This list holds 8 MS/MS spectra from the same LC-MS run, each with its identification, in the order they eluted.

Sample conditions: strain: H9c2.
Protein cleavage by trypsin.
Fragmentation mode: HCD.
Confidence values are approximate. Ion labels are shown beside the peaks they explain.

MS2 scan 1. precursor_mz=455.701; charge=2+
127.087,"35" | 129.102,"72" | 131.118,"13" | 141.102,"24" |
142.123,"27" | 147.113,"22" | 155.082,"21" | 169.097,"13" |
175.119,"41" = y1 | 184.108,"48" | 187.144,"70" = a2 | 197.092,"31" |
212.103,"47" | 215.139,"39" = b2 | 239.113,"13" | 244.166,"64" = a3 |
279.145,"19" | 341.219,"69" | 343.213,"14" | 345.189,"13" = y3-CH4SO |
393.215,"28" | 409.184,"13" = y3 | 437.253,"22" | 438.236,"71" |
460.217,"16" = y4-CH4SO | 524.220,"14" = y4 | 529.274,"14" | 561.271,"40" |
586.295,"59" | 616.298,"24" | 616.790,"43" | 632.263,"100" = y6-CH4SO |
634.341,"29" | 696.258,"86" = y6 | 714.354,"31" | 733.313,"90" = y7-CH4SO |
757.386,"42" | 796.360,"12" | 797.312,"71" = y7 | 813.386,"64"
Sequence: ITGDDSM[+15.9949]R
Confidence: 99%

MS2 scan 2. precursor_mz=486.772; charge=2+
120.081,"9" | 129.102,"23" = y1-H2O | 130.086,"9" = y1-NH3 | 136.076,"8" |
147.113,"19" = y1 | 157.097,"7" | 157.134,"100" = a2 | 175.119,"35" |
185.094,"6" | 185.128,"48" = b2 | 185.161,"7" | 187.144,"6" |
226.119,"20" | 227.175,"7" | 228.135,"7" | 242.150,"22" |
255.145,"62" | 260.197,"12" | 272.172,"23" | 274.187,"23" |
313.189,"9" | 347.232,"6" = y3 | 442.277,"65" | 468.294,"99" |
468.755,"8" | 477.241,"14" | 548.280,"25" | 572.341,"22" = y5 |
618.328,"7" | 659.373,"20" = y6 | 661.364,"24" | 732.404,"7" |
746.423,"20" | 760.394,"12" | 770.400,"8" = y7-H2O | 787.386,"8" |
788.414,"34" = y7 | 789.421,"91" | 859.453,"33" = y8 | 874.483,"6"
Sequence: LAESPQLSK
Confidence: 98%

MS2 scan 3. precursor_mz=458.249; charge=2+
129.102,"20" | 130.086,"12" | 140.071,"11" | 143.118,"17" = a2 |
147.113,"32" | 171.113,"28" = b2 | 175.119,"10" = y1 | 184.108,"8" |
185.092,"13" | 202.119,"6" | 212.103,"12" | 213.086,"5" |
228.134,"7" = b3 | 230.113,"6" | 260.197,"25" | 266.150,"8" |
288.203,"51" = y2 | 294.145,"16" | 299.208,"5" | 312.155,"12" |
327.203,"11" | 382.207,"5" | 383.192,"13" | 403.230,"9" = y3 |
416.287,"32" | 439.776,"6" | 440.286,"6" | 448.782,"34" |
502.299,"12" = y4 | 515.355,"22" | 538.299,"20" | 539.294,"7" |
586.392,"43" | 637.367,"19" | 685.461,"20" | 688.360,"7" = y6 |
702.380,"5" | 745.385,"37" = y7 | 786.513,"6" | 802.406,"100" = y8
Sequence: LGGGEVDLR
Confidence: 99%

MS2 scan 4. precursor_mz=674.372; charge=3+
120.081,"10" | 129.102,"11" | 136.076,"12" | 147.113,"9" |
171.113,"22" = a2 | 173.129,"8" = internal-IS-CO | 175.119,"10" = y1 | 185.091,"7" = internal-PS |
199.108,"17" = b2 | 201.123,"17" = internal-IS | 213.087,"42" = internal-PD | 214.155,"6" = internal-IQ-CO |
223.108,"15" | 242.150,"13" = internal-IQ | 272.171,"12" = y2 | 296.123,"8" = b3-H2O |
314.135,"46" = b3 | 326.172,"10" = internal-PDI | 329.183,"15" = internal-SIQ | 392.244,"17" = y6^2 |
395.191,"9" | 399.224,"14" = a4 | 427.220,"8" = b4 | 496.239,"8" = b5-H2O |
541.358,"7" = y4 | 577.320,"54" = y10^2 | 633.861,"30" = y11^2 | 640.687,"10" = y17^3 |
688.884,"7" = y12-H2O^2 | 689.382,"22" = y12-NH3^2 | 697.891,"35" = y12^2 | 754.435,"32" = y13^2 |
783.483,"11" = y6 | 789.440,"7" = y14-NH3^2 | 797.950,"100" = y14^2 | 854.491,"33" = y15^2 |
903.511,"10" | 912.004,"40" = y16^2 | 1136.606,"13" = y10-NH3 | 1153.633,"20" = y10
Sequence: TPDISIQLPSADLELRPR
Confidence: 99%

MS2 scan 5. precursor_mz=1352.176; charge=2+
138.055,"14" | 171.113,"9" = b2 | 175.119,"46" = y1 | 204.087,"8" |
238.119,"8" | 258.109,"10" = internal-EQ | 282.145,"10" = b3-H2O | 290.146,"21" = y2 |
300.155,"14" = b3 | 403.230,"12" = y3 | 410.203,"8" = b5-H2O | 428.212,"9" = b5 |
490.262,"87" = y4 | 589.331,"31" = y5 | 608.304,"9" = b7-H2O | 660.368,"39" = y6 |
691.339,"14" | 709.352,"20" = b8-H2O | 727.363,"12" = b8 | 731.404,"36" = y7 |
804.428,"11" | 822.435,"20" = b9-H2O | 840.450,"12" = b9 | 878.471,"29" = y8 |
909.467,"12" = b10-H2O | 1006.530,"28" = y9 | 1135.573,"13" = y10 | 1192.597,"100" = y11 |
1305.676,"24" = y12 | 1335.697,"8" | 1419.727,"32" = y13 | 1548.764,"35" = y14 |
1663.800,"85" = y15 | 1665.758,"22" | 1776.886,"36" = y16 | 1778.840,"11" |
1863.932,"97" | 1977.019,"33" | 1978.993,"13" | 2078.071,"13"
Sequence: LGEAGPTTLSIDENIGEQFAAVSIDR
Confidence: 99%

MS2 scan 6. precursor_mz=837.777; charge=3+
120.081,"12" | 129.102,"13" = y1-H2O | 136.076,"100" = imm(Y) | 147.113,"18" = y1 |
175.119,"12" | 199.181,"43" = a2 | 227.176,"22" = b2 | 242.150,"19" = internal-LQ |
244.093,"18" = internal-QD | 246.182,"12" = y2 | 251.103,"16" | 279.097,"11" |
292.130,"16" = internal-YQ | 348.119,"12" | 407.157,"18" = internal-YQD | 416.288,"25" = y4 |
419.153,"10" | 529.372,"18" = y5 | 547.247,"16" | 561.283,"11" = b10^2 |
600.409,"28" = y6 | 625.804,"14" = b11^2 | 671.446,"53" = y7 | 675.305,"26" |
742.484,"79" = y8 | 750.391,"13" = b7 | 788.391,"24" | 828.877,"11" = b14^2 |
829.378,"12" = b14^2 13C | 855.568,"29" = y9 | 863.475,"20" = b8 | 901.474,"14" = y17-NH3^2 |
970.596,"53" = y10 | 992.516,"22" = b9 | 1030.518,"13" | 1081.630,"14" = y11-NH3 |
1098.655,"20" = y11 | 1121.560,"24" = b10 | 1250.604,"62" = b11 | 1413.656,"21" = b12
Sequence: ILQNSHGIEEEYQDLAAALGLVK
Confidence: 99%

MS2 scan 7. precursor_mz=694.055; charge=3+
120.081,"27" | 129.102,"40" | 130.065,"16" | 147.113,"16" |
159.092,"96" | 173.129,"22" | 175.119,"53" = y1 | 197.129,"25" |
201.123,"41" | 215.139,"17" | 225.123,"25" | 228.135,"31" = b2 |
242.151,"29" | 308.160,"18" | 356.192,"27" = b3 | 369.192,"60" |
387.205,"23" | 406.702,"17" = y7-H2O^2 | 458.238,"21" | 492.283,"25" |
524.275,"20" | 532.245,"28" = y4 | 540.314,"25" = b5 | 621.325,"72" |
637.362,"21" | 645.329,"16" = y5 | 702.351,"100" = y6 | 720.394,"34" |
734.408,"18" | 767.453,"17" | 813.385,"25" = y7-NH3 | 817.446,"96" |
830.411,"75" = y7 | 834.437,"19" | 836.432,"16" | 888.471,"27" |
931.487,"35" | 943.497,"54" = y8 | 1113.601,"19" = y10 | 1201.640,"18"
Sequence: LNQLAINLSGIIQGINQDR
Confidence: 99%

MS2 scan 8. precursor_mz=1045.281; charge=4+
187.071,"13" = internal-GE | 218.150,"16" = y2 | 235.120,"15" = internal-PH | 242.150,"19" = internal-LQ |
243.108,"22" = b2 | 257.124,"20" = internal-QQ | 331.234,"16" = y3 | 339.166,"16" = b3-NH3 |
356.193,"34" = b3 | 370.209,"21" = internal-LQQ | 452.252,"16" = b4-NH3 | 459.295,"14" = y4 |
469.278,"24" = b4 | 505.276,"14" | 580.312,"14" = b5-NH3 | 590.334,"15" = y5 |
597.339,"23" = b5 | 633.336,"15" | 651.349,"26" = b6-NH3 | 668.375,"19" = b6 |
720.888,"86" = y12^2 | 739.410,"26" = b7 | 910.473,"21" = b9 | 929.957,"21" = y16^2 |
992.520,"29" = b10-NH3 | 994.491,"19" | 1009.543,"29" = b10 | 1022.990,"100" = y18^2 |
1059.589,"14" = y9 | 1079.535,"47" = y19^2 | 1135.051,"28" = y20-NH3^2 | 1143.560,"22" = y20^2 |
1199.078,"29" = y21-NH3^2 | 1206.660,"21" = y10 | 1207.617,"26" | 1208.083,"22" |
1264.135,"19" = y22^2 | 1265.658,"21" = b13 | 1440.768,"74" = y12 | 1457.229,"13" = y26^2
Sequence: QNLLQAAGNVGQASGELLQQIGESDTDPHFQDILMQLAK
Confidence: 99%